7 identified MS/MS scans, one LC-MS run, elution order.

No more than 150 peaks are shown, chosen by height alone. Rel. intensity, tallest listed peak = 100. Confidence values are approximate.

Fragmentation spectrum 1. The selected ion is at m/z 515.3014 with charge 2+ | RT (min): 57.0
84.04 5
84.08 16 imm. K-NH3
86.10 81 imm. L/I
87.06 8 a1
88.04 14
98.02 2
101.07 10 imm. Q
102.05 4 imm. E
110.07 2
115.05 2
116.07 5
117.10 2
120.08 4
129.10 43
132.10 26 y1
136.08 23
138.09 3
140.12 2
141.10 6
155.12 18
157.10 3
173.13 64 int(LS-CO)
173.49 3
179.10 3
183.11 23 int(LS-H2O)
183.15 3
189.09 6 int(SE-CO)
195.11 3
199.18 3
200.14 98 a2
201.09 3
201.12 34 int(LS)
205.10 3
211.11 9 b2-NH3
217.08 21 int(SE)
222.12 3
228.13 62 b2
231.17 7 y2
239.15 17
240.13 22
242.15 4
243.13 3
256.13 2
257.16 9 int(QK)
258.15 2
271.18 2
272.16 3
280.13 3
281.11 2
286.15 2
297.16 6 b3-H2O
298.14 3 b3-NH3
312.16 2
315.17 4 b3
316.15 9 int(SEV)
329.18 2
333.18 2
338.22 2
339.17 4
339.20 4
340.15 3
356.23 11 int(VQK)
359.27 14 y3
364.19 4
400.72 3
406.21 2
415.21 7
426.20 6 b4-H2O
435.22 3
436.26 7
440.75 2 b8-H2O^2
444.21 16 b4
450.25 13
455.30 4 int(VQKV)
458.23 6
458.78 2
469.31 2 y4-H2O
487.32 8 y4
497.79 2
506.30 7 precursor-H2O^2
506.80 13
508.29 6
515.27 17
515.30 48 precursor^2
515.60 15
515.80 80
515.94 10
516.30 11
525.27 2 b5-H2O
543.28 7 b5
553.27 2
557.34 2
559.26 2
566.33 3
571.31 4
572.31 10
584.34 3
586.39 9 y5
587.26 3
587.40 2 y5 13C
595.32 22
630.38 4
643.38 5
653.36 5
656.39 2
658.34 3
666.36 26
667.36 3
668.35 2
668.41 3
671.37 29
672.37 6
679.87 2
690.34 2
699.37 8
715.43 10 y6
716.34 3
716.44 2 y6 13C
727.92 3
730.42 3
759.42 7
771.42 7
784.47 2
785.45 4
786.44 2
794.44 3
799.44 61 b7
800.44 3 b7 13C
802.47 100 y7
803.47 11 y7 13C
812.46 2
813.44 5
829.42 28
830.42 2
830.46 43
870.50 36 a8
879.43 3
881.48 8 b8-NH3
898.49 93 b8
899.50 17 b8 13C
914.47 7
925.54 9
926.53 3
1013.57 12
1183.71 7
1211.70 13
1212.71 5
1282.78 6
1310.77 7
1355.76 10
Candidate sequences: {"NLSEVQKVL": 0.99}

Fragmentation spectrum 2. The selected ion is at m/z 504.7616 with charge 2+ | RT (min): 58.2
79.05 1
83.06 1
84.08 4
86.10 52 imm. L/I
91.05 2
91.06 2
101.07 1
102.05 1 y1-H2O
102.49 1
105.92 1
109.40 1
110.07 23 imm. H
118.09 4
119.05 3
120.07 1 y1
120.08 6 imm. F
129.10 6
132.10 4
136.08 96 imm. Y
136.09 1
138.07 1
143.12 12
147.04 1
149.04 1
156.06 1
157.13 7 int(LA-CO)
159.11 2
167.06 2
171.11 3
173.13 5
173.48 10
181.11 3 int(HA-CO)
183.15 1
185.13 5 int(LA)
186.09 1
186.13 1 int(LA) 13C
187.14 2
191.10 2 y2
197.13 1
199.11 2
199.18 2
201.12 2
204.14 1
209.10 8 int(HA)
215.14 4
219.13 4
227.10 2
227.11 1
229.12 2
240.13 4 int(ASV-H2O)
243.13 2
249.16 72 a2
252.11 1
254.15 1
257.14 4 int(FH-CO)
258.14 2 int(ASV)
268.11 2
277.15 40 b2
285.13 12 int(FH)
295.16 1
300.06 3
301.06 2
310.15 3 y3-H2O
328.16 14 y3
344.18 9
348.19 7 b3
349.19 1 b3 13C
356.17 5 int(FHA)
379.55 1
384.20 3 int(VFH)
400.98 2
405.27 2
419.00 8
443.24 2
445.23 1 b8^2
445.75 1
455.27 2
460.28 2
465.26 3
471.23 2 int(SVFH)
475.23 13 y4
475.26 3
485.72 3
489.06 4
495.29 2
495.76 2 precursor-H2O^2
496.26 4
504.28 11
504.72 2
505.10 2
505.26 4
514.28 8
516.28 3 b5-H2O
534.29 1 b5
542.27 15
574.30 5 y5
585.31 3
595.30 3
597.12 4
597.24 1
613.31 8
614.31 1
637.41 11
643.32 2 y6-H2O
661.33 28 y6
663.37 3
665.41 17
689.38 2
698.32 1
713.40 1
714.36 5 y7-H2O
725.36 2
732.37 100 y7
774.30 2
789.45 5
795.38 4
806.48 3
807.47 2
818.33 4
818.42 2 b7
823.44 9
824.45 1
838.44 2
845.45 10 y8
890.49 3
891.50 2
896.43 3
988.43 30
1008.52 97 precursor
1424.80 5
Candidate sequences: {"YLASVFHAT": 0.99}

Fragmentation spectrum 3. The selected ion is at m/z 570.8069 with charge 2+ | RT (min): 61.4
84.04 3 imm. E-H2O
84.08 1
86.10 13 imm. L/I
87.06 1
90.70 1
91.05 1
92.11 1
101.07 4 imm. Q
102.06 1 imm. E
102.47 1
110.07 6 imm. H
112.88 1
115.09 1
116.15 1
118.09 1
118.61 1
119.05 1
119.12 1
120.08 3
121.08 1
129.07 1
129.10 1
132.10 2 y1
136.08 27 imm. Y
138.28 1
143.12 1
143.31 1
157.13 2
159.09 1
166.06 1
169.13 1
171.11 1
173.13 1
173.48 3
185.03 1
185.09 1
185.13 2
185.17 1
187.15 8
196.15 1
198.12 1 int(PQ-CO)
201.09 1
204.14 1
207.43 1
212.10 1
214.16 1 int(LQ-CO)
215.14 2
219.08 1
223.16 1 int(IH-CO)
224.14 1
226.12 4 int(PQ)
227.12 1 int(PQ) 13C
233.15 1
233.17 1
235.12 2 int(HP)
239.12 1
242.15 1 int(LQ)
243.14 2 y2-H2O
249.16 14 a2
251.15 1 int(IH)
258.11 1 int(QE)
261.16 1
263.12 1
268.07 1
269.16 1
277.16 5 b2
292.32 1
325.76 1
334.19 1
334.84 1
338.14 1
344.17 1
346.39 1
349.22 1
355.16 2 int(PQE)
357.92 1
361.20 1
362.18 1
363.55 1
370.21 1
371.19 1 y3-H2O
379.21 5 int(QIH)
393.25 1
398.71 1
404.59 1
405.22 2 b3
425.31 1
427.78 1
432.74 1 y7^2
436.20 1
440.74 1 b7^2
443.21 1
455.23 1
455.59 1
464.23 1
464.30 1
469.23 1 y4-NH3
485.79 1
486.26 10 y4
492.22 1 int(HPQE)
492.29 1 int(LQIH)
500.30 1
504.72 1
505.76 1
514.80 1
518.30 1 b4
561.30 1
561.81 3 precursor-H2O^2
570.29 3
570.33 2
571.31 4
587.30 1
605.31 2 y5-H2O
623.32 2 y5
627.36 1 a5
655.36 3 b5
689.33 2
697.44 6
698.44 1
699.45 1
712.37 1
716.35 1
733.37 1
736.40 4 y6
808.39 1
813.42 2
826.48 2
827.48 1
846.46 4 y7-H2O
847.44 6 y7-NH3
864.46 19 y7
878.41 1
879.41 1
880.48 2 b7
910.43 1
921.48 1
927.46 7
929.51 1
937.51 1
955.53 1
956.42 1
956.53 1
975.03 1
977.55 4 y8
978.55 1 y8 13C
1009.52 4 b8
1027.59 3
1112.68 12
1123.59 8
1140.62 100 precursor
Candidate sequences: {"YLQIHPQEL": 0.99}
Likely also present: ALEEPNVRVL, 2+, precursor 570.33. Ions: b2 185.13, b4 443.21, y6 697.44, y7 826.48, y8 955.53

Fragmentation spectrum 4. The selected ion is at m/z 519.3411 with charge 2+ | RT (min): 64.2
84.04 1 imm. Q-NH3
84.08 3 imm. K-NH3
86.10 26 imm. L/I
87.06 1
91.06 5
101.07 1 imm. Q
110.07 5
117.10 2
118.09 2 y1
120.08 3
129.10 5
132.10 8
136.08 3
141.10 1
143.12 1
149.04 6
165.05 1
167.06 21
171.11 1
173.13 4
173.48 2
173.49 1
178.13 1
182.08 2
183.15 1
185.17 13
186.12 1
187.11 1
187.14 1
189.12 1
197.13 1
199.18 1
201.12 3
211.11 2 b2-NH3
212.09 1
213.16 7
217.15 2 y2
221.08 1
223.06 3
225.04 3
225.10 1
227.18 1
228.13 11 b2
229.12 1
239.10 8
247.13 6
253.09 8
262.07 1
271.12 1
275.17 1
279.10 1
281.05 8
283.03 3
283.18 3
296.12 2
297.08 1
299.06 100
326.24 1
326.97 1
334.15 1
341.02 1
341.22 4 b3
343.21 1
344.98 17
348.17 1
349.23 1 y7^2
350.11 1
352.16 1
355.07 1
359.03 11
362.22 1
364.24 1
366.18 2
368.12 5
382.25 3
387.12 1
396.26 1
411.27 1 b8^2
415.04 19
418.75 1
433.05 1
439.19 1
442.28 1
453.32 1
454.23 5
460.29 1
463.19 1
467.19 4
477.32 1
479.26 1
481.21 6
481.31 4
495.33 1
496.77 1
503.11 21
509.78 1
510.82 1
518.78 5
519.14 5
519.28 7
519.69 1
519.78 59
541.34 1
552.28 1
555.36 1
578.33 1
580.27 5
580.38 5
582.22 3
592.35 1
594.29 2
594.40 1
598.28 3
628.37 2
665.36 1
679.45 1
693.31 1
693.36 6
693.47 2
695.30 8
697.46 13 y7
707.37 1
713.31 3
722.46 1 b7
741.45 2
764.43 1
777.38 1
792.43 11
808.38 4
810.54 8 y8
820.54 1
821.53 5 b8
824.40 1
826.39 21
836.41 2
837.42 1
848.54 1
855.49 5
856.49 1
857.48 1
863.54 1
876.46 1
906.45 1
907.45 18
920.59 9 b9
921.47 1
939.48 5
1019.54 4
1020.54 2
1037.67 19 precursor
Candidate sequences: {"VQLPGKVVVV": 0.90}
Likely also present: VLIDHDVDL, 2+, precursor 519.78. Ions: y1 132.10, b2 213.16, y2 247.13, b3 326.24, b5 578.33, y5 598.28, b6 693.36, y6 713.31, b7 792.43, y7 826.39, b8 907.45, y8 939.48

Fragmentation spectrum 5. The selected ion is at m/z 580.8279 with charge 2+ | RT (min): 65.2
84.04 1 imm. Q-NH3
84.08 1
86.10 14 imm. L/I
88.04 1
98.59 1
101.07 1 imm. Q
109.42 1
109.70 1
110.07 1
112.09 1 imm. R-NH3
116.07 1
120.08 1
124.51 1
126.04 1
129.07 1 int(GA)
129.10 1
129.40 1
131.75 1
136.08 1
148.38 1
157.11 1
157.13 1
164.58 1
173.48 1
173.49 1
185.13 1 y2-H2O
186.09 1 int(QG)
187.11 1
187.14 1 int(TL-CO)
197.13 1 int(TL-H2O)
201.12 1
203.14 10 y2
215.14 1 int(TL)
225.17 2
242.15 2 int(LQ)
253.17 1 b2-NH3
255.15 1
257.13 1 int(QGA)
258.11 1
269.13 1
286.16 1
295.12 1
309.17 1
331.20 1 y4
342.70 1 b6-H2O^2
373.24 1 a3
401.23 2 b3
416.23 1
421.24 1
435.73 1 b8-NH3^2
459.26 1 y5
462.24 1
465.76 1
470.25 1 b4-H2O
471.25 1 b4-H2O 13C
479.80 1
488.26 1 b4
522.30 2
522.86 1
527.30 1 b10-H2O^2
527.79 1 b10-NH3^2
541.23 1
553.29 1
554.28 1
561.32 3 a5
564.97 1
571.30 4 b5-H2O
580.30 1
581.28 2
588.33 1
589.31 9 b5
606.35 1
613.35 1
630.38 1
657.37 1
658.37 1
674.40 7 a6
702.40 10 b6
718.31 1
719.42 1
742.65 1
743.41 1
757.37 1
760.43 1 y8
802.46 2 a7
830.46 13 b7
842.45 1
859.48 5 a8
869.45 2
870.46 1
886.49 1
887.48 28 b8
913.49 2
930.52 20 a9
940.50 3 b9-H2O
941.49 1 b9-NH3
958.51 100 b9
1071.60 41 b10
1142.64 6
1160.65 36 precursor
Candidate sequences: {"RIMSTLQGALA": 0.99}

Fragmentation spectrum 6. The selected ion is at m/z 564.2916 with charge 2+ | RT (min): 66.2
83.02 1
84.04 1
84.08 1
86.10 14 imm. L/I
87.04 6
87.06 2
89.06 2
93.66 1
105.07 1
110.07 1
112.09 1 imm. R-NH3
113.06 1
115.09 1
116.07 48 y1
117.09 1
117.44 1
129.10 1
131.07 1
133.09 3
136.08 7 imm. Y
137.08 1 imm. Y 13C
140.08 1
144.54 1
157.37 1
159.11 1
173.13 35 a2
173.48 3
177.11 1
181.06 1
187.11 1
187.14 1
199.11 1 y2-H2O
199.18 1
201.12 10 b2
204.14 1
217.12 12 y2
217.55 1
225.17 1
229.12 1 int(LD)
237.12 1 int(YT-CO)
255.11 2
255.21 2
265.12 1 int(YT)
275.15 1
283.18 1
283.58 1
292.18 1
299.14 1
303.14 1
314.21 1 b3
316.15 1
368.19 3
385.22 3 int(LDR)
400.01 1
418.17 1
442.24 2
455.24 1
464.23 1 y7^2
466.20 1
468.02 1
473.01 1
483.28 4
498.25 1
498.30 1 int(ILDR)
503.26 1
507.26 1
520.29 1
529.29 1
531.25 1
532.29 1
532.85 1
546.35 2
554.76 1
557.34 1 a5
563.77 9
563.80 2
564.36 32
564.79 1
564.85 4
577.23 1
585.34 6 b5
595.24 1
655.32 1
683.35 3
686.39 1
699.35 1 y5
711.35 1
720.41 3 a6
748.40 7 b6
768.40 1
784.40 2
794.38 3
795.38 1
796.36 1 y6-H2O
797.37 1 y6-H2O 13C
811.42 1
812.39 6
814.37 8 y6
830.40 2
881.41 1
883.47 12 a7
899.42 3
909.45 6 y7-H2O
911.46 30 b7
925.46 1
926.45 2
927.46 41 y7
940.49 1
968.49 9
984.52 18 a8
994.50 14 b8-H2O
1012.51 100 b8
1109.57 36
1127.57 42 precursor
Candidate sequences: {"SILDRYYTP": 0.99}

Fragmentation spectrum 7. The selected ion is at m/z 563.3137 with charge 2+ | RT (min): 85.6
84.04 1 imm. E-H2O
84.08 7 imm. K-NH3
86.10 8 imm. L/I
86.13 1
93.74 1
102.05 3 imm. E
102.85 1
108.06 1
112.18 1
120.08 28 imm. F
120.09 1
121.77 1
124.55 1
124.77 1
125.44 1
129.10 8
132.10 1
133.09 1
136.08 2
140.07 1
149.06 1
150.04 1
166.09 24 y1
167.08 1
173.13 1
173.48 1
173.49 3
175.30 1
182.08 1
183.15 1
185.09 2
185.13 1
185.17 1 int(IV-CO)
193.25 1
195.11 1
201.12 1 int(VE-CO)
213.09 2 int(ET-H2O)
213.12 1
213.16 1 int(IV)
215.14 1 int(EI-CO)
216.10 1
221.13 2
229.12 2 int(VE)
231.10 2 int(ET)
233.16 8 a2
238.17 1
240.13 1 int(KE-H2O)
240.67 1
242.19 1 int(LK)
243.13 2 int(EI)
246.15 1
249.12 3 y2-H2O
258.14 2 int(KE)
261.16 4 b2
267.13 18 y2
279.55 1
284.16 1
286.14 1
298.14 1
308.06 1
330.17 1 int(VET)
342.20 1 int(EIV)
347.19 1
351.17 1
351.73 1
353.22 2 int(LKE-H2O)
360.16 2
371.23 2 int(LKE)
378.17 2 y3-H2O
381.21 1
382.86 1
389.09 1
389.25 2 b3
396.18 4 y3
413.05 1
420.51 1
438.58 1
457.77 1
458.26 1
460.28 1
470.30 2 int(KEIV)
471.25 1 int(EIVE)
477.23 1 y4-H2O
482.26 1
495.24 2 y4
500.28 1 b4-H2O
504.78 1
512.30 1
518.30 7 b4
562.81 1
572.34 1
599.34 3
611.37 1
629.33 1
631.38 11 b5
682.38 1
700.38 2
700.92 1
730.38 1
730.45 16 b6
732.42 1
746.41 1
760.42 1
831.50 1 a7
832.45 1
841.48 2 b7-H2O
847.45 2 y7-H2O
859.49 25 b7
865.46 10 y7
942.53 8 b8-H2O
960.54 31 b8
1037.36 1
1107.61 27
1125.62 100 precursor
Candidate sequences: {"FLKEIVETF": 0.99}

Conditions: The sample material stems from Homo sapiens. Recorded for this sample: run type: fraction series; strain: SK-N-MC expressing HLA-A*02:01; material: cells; health: Ewing sarcoma; treatment: untreated; extract: HLA class I peptides (bb7.2 immunoprecipitation); fraction: 1. Digestion protocol: none (no protease). The mass spectrometer used for acquisition was Orbitrap Fusion.